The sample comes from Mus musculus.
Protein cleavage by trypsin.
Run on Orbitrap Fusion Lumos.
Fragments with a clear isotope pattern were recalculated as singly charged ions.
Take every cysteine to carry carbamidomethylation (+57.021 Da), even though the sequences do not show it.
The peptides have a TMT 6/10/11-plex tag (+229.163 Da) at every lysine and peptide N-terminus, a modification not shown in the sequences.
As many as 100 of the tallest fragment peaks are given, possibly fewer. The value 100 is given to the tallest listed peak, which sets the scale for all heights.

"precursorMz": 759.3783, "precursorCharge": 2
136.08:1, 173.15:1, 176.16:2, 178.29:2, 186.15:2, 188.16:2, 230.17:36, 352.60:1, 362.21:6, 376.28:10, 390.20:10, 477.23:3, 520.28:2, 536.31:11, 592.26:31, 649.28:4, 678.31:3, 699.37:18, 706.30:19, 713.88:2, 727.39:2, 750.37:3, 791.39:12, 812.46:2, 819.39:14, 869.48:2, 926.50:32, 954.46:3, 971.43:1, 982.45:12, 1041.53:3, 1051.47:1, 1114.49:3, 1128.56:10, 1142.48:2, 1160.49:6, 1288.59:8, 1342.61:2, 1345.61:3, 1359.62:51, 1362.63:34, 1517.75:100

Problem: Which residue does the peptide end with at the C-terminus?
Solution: K (lysine).

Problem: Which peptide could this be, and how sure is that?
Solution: CSDGGIYCK
Match probability: 0.99

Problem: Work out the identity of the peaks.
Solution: y1 (376.28) | y2 (536.31) | y3 (699.37) | y4 (812.46) | y5 (869.48) | y6 (926.50) | y7 (1041.53) | y8 (1128.56) | b1 (390.20) | b2 (477.23) | b3 (592.26) | b4 (649.28) | b5 (706.30) | b6 (819.39) | b7 (982.45) | b8 (1142.48) | a1 (362.21) | a5 (678.31) | a6 (791.39) | a7 (954.46) | a8 (1114.49) | p-H2O²⁺ (750.37) | p (1517.75) | imm(Y) (136.08) | cleaved tag (230.17)

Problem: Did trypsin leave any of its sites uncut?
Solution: It has none.

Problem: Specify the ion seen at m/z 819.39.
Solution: m/z 819.39 is identified as b6, representing the first 6 residues (CSDGGI), charge 1+.

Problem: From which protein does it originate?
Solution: 1,4-alpha-glucan-branching enzyme (Gbe1, Q9D6Y9), residues 81 to 89 (shared; other genes: 2).